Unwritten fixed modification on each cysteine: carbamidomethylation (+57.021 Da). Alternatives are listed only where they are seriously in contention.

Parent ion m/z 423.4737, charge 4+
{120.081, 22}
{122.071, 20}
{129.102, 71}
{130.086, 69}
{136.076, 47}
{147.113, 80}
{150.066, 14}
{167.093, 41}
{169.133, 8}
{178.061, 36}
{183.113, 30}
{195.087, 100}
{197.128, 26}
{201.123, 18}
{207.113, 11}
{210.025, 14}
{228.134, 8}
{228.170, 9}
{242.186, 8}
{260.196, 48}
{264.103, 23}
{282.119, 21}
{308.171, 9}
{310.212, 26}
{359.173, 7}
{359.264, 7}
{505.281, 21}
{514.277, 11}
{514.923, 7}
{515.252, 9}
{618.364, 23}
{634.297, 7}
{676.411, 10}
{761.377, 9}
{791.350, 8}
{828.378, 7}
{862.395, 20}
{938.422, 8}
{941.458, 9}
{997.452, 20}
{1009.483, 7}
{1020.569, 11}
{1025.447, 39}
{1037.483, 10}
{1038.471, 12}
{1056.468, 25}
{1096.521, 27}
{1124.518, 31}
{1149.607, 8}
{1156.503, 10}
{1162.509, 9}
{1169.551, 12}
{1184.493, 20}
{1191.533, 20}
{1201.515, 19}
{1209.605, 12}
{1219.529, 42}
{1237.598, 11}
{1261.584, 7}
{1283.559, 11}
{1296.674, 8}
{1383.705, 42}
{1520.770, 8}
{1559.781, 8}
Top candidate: IGHSFENRPMYVLK
Conf.: confident
Chemical formula: C77H119N21O20S | Calculated monoisotopic mass: 1689.8661 Da | Mass error: -0.2 ppm | Bonds covered: 10 of 13 | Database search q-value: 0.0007 | Protein match: Carboxypeptidase A4 (CPA4, Q9UI42) | Taxon: Homo sapiens | Measured neutral mass: 1689.866 Da
Annotated peaks: 120.081 is immonium F; 129.102 is y1-H2O; 130.086 is y1-NH3; 136.076 is immonium Y; 147.113 is y1; 242.186 is y2-H2O; 260.196 is y2; 282.119 is internal GHS; 308.171 is b3; 359.264 is y3; 941.458 is b8; 1020.569 is y8; 1149.607 is y9; 1169.551 is b10; 1296.674 is y10; 1383.705 is y11; 1520.770 is y12; 1559.781 is y13-H2O

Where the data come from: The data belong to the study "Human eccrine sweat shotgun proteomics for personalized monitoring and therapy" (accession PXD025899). Organism of origin: Homo sapiens. The protease used was trypsin. The peptides were measured on Q Exactive Plus. These are deconvoluted peaks, so an ion of higher charge, the precursor included, can appear at its 1+ m/z.